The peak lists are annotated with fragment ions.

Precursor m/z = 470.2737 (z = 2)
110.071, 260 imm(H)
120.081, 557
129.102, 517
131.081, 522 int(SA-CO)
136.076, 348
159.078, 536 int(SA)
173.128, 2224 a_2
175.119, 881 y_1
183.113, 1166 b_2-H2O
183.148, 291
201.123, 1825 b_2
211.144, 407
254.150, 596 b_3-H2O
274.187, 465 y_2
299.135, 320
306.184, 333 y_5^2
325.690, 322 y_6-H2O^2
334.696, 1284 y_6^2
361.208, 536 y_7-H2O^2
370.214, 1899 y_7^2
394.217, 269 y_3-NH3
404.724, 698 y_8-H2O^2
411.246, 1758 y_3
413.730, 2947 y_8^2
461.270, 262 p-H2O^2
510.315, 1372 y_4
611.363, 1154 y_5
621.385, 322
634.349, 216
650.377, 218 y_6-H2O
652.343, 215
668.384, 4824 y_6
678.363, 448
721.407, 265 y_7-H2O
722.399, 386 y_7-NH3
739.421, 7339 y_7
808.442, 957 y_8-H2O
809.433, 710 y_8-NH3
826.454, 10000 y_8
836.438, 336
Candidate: ISAGTVHVR, probability 99%
Monoisotopic mass: 938.5298 Da; Precursor mass error: +3.3 ppm; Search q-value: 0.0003; Taxon: Cellulophaga lytica; Observed mass: 938.533 Da; Peptide ends: one end was not made by the enzyme; Order not fixed by the main ion series: none

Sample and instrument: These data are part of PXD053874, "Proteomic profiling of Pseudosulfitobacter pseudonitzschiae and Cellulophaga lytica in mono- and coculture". The study covers Cellulophaga lytica and Pseudosulfitobacter pseudonitzschiae. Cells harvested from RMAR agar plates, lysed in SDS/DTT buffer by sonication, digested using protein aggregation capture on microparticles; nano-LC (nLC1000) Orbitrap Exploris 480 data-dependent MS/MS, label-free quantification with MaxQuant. Digestion protease: trypsin. Fragmentation by HCD; spectra measured on Orbitrap Exploris 480.